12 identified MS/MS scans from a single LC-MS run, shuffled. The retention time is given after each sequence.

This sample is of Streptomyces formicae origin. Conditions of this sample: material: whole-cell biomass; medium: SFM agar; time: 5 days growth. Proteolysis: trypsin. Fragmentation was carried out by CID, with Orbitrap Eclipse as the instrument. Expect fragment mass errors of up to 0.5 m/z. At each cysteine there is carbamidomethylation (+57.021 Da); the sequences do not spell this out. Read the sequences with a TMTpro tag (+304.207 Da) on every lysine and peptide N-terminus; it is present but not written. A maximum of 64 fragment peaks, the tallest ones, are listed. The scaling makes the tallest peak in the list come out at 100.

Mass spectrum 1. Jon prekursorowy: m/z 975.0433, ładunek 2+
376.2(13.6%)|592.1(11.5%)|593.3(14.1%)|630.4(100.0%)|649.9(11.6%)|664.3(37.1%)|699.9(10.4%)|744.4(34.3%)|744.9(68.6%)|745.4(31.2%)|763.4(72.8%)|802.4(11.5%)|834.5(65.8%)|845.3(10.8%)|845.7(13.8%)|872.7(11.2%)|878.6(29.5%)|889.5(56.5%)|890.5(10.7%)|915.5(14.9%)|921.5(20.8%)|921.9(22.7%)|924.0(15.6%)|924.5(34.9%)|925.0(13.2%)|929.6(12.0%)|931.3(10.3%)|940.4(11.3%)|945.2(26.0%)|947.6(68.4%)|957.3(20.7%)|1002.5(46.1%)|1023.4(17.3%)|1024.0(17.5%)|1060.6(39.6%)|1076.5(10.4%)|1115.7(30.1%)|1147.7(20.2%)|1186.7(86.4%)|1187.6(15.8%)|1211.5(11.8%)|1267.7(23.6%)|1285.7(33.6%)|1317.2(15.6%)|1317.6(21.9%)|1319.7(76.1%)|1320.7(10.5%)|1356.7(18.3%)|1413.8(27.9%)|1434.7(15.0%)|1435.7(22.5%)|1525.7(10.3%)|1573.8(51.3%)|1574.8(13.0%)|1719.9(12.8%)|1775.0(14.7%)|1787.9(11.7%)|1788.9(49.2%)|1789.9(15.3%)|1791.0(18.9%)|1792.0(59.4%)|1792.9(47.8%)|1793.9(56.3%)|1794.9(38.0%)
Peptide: ACGAVALLSGDVATALR (99%)
Assigned peaks:
  630.4 y6
  802.4 y8
  889.5 y9
  1002.5 y10
  1115.7 y11
  1186.7 y12
  1285.7 y13
  1356.7 y14
  1413.8 y15
  1573.8 y16
  376.2 b1
  593.3 b3
  664.3 b4
  763.4 b5
  834.5 b6
  947.6 b7
  1060.6 b8
  1147.7 b9
  1319.7 b11
  1775.0 b16
  1267.7 y13-H2O
  929.6 b7-H2O
  890.5 y9 iso1
  1187.6 y12 iso1
  1320.7 b11 iso1
  1574.8 y16 iso1
Retention time: 95.0 min

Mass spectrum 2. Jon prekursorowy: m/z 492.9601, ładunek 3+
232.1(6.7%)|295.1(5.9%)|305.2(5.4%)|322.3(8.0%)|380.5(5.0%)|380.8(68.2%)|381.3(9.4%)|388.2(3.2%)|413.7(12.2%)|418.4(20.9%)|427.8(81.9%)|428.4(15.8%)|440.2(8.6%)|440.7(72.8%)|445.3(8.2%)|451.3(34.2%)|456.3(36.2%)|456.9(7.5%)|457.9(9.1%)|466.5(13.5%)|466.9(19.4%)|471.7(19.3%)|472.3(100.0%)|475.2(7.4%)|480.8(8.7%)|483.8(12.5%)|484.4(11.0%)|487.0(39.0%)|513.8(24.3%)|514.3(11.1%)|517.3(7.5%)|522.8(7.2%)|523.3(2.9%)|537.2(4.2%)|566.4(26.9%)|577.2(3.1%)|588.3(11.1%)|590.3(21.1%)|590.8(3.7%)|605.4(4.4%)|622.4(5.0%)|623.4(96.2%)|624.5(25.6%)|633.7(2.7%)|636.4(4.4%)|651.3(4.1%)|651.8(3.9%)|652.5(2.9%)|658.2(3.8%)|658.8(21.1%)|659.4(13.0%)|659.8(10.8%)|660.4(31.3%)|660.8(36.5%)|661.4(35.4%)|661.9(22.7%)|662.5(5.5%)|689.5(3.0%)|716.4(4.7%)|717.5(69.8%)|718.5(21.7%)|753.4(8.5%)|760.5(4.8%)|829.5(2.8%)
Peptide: VIAEHGDK (99%)
Assigned peaks:
  451.3 y1
  566.4 y2
  623.4 y3
  760.5 y4
  380.8 y4 2+
  445.3 y5 2+
  480.8 y6 2+
  537.2 y7 2+
  517.3 b2
  588.3 b3
  717.5 b4
  427.8 b5 2+
  456.3 b6 2+
  513.8 b7 2+
  605.4 y3-H2O
  487.0 prec-H2O 3+
  624.5 y3 iso1
  718.5 b4 iso1
Retention time: 47.1 min

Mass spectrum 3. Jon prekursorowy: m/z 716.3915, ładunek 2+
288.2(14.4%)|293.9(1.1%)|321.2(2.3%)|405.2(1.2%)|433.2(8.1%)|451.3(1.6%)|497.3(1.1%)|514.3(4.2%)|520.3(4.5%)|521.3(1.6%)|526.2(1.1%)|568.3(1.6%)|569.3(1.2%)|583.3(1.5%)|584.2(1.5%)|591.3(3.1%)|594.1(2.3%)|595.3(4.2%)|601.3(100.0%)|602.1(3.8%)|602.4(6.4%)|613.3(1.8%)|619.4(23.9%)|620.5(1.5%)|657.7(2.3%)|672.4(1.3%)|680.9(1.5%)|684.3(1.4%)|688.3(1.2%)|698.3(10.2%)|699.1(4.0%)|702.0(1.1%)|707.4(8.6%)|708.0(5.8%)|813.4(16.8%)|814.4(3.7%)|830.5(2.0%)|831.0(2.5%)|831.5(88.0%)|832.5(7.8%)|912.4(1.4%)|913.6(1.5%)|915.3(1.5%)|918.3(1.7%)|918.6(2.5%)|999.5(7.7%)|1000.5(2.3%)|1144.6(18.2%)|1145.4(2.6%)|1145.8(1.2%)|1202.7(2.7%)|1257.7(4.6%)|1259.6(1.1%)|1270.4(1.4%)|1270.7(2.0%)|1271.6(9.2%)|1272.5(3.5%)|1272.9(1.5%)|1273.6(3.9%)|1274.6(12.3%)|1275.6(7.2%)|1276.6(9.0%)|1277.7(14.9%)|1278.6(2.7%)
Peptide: QSVPDSPELR (99%)
Assigned peaks:
  288.2 y2
  514.3 y4
  601.3 y5
  813.4 y7
  999.5 y9
  433.2 b1
  520.3 b2
  619.4 b3
  831.5 b5
  918.6 b6
  1144.6 b8
  1257.7 b9
  591.3 a3
  698.3 y6-H2O or b4-H2O
  707.4 prec-H2O 2+
  521.3 b2 iso1
  620.5 b3 iso1
  832.5 b5 iso1
  1000.5 y9 iso1
Retention time: 48.6 min

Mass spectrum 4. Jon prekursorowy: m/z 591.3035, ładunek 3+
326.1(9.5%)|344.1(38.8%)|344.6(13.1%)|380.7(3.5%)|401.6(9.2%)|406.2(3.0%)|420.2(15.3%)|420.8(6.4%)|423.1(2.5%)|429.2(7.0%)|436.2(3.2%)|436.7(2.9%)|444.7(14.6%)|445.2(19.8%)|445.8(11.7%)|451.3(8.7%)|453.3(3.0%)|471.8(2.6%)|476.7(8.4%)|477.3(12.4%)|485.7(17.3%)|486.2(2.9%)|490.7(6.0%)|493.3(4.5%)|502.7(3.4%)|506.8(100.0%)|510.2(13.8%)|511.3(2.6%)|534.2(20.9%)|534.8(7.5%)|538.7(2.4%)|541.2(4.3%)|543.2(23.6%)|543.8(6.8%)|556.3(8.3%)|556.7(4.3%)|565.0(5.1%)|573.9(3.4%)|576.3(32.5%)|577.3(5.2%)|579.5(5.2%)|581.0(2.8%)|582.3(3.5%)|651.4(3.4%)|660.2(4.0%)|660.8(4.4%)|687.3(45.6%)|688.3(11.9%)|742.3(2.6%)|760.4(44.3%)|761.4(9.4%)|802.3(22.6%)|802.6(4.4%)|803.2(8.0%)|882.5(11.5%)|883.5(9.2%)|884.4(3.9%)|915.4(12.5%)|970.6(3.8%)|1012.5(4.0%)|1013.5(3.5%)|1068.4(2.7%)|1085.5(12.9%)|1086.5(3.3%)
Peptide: GDVPSPIDPPTGCR (99%)
Assigned peaks:
  493.3 y4
  687.3 y6
  344.1 y6 2+
  802.3 y7
  401.6 y7 2+
  915.4 y8
  1012.5 y9
  506.8 y9 2+
  477.3 b2
  576.3 b3
  760.4 b5
  970.6 b7
  485.7 b7 2+
  1085.5 b8
  543.2 b8 2+
  476.7 b7-H2O 2+
  534.2 b8-H2O 2+
  577.3 b3 iso1
  688.3 y6 iso1
  761.4 b5 iso1
  1086.5 b8 iso1
Retention time: 59.0 min

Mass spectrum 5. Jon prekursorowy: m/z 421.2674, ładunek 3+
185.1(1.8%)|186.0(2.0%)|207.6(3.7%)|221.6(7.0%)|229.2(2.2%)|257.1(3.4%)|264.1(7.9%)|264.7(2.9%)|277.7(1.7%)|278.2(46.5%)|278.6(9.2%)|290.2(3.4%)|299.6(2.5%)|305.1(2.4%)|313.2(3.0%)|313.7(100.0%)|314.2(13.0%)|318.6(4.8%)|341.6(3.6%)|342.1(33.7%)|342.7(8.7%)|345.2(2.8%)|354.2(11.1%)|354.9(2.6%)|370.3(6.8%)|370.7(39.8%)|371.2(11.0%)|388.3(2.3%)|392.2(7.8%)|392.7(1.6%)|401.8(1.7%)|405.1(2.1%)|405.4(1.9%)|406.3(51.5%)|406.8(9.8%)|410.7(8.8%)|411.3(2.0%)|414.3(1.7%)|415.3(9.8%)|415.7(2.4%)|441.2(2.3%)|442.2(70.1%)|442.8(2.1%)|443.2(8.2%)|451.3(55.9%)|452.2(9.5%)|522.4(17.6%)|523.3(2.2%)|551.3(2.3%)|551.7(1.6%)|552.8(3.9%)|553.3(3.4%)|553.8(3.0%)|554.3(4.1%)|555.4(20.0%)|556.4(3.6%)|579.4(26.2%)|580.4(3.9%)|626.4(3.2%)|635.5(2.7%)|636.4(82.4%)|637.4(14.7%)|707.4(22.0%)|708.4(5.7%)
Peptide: HIAGGAK (99%)
Assigned peaks:
  451.3 y1
  522.4 y2
  579.4 y3
  636.4 y4
  707.4 y5
  354.2 y5 2+
  410.7 y6 2+
  442.2 b1
  555.4 b2
  278.2 b2 2+
  626.4 b3
  313.7 b3 2+
  342.1 b4 2+
  370.7 b5 2+
  406.3 b6 2+
  415.3 prec-H2O 3+
  452.2 y1 iso1
  523.3 y2 iso1
  556.4 b2 iso1
  580.4 y3 iso1
  637.4 y4 iso1
  708.4 y5 iso1
Retention time: 39.7 min

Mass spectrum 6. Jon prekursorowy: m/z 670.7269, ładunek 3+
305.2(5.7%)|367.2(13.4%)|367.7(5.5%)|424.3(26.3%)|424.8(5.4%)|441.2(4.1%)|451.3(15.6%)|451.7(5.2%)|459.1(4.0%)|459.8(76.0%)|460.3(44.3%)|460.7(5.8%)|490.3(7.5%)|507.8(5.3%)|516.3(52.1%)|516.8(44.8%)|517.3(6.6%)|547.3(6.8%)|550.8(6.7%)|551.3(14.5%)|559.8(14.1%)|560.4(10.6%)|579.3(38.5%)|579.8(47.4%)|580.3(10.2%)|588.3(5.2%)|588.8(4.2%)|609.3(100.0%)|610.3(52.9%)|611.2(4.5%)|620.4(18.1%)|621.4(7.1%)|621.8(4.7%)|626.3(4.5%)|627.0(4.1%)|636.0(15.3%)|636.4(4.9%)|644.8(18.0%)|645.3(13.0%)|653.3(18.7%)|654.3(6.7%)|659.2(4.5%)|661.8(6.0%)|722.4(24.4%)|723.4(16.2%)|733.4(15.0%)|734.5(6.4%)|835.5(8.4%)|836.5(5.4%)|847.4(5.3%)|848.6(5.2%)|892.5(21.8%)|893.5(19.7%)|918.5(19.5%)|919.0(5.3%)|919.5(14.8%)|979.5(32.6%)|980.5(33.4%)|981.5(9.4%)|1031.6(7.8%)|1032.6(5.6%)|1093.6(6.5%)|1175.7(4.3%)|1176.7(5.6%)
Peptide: TTLLNALSGLIPAHER (99%)
Assigned peaks:
  441.2 y3
  609.3 y5
  305.2 y5 2+
  722.4 y6
  835.5 y7
  892.5 y8
  979.5 y9
  620.4 b3
  733.4 b4
  367.2 b4 2+
  847.4 b5
  459.8 b6 2+
  1031.6 b7
  516.3 b7 2+
  559.8 b8 2+
  1175.7 b9
  588.3 b9 2+
  644.8 b10 2+
  550.8 b8-H2O 2+
  579.3 b9-H2O 2+
  636.0 b10-H2O 2+
  424.3 b5 2+ or y3-NH3
  918.5 b6 or b15 2+
  610.3 y5 iso1
  621.4 b3 iso1
  734.5 b4 iso1
  836.5 y7 iso1
  1032.6 b7 iso1
Retention time: 98.8 min

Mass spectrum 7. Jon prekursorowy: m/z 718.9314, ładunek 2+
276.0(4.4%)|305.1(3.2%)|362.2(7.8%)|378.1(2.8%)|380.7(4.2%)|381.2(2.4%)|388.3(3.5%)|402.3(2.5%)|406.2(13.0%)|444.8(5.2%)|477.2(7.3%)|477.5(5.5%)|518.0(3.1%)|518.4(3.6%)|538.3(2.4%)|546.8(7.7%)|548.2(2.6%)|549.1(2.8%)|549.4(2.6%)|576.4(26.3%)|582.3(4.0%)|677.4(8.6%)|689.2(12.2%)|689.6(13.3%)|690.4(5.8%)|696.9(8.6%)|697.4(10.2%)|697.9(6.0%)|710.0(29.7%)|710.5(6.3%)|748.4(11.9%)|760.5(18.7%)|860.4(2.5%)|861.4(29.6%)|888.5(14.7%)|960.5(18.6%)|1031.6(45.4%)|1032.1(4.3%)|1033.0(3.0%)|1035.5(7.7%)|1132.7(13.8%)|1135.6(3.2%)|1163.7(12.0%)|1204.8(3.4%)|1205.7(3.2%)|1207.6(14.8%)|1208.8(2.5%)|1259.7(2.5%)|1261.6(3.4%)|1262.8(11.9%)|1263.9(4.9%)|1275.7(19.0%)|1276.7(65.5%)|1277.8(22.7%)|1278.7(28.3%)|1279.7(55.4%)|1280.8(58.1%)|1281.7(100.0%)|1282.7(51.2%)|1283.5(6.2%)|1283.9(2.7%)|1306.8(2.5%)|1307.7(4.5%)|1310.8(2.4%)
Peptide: TAVLAQFGAVR (99%)
Assigned peaks:
  402.3 y4
  549.4 y5
  677.4 y6
  748.4 y7
  861.4 y8
  960.5 y9
  1031.6 y10
  406.2 b1
  477.2 b2
  576.4 b3
  689.6 b4
  760.5 b5
  888.5 b6
  1035.5 b7
  1163.7 b9
  1262.8 b10
  710.0 prec-H2O 2+
  1263.9 b10 iso1
Retention time: 74.3 min

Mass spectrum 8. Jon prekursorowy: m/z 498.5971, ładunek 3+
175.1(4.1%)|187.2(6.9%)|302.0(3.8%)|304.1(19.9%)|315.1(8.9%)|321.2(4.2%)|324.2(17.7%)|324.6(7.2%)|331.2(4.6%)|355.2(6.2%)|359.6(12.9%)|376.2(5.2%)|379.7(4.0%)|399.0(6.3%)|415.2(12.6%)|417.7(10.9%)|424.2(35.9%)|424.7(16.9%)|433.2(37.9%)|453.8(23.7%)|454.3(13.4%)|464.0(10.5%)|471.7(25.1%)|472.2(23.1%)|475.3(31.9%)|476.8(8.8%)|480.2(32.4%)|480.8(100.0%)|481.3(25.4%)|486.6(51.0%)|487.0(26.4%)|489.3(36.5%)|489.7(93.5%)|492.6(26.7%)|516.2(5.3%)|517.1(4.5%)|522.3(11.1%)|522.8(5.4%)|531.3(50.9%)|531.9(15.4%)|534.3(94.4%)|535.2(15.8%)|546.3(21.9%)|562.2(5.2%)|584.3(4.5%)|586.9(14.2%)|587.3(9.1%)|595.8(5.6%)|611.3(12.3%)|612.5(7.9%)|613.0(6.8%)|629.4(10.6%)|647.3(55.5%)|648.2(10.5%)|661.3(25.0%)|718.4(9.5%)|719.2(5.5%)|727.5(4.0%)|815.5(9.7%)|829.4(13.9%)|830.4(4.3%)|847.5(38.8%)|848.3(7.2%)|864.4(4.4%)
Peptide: AVADGELTEER (99%)
Assigned peaks:
  175.1 y1
  304.1 y2
  433.2 y3
  534.3 y4
  647.3 y5
  324.2 y5 2+
  376.2 b1
  475.3 b2
  546.3 b3
  661.3 b4
  718.4 b5
  359.6 b5 2+
  847.5 b6
  424.2 b6 2+
  480.8 b7 2+
  531.3 b8 2+
  595.8 b9 2+
  516.2 y4-H2O
  629.4 y5-H2O
  379.7 y6-H2O 2+
  522.3 b8-H2O 2+
  586.9 b9-H2O 2+
  415.2 y3-H2O or b6-H2O 2+
  492.6 prec-H2O 3+
  535.2 y4 iso1
  648.2 y5 iso1
  848.3 b6 iso1
Retention time: 51.3 min

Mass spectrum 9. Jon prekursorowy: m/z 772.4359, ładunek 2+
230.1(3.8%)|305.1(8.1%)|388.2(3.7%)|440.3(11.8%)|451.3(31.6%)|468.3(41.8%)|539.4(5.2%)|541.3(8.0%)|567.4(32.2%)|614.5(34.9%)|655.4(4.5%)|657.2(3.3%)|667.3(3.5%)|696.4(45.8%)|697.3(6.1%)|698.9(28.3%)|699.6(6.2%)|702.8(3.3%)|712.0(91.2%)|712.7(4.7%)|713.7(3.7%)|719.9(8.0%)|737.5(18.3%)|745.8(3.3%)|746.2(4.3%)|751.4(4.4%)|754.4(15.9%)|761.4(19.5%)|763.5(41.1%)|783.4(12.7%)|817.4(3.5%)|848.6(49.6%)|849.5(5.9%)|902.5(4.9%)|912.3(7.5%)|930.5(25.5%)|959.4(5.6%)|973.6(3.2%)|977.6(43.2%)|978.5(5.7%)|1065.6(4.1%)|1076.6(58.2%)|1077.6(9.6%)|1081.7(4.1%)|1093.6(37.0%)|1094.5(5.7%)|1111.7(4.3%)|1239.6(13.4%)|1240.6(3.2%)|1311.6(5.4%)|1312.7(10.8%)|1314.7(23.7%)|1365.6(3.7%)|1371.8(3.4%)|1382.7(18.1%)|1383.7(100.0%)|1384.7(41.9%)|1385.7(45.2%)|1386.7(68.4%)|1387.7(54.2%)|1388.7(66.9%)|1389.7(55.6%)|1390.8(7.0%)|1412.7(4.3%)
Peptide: YVESFYK (99%)
Assigned peaks:
  451.3 y1
  614.5 y2
  761.4 y3
  848.6 y4
  977.6 y5
  1076.6 y6
  468.3 b1
  567.4 b2
  696.4 b3
  783.4 b4
  930.5 b5
  1093.6 b6
  440.3 a1
  539.4 a2
  902.5 a5
  1065.6 a6
  763.5 prec-H2O 2+
  697.3 b3 iso1
  849.5 y4 iso1
  978.5 y5 iso1
  1077.6 y6 iso1
  1094.5 b6 iso1
Retention time: 71.8 min

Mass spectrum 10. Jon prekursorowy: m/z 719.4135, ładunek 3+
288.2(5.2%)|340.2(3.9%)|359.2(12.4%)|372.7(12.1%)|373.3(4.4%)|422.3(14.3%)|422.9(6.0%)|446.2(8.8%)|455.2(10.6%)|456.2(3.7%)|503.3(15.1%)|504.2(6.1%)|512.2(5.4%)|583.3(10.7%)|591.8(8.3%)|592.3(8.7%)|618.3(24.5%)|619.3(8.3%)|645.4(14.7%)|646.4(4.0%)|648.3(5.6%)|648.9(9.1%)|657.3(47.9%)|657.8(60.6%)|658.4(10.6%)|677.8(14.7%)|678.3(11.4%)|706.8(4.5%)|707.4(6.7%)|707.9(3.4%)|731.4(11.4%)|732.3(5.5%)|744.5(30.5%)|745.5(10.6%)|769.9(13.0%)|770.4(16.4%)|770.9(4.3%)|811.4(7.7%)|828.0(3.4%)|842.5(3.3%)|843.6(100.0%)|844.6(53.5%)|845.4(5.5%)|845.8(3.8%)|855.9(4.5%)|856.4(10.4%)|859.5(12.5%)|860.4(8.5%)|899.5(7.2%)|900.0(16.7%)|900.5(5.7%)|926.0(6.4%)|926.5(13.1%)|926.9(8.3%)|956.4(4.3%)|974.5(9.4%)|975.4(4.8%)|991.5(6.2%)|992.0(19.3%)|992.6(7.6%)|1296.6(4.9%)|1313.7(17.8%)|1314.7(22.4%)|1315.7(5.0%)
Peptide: AVGLVVPELDGALDGSALR (99%)
Assigned peaks:
  288.2 y2
  359.2 y3
  446.2 y4
  503.3 y5
  618.3 y6
  731.4 y7
  859.5 y9
  974.5 y10
  1313.7 y13
  657.3 y13 2+
  707.4 y14 2+
  645.4 b4
  744.5 b5
  372.7 b5 2+
  843.6 b6
  592.3 b9 2+
  677.8 b11 2+
  770.4 b13 2+
  856.4 b15 2+
  900.0 b16 2+
  992.0 b18 2+
  842.5 y9-NH3
  956.4 y10-H2O
  648.3 y13-H2O 2+
  926.0 b17-H2O 2+
  504.2 y5 iso1
  619.3 y6 iso1
  646.4 b4 iso1
  732.3 y7 iso1
  745.5 b5 iso1
  844.6 b6 iso1
  860.4 y9 iso1
  975.4 y10 iso1
Retention time: 97.7 min

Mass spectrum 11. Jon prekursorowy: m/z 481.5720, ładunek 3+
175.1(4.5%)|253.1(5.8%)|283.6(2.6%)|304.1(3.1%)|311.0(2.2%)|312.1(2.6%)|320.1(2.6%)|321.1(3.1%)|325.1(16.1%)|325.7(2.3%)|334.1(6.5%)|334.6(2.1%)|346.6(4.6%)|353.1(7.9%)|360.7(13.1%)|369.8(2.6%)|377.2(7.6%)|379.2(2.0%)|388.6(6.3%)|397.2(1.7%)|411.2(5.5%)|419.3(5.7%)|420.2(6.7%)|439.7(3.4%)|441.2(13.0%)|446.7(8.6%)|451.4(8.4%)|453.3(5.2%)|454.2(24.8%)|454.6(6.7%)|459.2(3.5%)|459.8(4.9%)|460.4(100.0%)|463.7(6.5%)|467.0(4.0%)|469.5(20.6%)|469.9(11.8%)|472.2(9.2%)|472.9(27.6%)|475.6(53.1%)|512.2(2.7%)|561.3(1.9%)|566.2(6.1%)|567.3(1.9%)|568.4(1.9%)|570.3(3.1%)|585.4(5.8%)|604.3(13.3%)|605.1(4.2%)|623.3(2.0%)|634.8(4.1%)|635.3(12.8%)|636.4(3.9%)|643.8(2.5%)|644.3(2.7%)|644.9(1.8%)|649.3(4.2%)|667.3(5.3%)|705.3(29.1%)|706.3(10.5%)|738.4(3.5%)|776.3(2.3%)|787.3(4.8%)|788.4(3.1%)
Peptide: GGM(+15.99)TATYHER (99%)
Assigned peaks:
  175.1 y1
  304.1 y2
  441.2 y3
  604.3 y4
  705.3 y5
  776.3 y6
  419.3 b2
  566.2 b3
  667.3 b4
  738.4 b5
  360.7 b5-H2O 2+
  475.6 prec-H2O 3+
  567.3 b3 iso1
  605.1 y4 iso1
  706.3 y5 iso1
Retention time: 26.8 min

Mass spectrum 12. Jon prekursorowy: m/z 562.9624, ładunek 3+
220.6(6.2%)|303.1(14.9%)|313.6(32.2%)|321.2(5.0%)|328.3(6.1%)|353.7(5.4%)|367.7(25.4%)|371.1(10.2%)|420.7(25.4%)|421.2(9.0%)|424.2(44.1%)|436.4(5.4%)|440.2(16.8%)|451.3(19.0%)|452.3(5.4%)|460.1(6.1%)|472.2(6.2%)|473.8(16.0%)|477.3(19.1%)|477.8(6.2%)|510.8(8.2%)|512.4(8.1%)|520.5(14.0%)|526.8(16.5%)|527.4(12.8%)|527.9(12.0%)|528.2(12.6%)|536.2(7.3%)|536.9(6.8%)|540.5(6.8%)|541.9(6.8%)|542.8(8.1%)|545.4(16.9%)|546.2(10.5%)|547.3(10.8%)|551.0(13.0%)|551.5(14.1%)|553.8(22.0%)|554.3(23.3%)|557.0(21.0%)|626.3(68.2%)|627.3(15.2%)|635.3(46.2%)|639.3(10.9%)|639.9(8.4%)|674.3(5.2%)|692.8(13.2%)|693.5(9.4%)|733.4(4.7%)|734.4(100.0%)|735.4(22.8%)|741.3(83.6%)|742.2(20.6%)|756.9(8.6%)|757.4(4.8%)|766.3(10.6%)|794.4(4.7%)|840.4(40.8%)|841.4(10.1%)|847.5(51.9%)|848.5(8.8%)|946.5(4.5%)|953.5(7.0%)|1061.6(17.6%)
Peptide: SAGDVLVDGEHQR (99%)
Assigned peaks:
  303.1 y2
  440.2 y3
  220.6 y3 2+
  626.3 y5
  313.6 y5 2+
  741.3 y6
  371.1 y6 2+
  840.4 y7
  420.7 y7 2+
  953.5 y8
  477.3 y8 2+
  526.8 y9 2+
  635.3 b4
  734.4 b5
  847.5 b6
  424.2 b6 2+
  946.5 b7
  473.8 b7 2+
  1061.6 b8
  692.8 b11 2+
  756.9 b12 2+
  639.3 y12-H2O 2+
  551.0 b9-H2O 2+
  557.0 prec-H2O 3+
  627.3 y5 iso1
  735.4 b5 iso1
  742.2 y6 iso1
  841.4 y7 iso1
  848.5 b6 iso1
Retention time: 45.9 min